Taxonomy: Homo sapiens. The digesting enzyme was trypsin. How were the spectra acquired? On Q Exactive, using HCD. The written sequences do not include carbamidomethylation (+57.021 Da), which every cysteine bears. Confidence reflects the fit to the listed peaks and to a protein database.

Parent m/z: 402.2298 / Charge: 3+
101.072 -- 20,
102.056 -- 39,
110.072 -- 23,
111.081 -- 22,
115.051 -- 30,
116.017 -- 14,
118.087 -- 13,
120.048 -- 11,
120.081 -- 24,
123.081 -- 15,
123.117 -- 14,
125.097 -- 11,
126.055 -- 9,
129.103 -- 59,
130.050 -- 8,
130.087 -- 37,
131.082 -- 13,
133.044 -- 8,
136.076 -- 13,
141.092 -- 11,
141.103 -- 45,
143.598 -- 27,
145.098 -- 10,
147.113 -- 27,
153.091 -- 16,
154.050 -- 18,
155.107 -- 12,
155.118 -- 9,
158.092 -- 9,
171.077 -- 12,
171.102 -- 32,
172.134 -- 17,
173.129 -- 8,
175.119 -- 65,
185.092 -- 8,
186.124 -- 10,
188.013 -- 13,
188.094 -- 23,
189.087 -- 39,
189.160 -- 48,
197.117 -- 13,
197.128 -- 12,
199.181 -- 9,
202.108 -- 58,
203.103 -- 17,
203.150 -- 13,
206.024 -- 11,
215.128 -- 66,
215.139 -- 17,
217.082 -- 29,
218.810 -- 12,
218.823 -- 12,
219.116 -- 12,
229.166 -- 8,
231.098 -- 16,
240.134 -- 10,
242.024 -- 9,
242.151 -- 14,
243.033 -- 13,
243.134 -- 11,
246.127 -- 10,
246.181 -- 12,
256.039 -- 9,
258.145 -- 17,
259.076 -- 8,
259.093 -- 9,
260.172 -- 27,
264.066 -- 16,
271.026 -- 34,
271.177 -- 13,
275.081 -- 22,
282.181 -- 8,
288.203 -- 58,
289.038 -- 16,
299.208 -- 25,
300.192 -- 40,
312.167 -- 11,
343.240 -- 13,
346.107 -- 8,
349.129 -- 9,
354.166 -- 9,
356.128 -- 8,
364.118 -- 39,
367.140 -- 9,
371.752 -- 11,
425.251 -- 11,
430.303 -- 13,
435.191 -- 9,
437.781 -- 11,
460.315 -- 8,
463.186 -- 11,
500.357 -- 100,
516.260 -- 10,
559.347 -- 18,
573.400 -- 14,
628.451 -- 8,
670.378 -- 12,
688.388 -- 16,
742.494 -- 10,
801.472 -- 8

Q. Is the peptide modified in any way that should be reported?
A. Yes. Mods: oxidation on M3 and a diglycine remnant of ubiquitin on K5.

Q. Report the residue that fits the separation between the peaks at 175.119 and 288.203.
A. Between the peaks lies a gap of 113.084, matching leucine or isoleucine (L/I), for which the residue mass is 113.084.

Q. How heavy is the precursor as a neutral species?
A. 1203.668 Da, which is the difference m/z − 1.00728 multiplied by 3.

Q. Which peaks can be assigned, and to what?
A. 102.056: Imm-E, 158.092: y1-NH3, 175.119: y1, 189.087: a2, 217.082: b2, 271.177: y2-NH3, 288.203: y2, 346.107: b3-H2O, 364.118: b3, 371.752: y5(2+), 435.191: a4, 463.186: b4, 500.357: y4, 742.494: y5

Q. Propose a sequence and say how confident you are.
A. SEM(+15.99)VK(+114.04)VILR (0.99)

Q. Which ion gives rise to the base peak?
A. That's y4 at m/z 500.357, in other words the last 4 residues (VILR), charge 1+.

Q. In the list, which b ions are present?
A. b2, b3 and b4.

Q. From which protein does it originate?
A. MAGE-like protein 2 (MAGEL2, Q9UJ55), residues 1044 to 1052.

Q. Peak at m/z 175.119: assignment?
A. The ion y1 accounts for m/z 175.119: the last residue (R), charge 1+.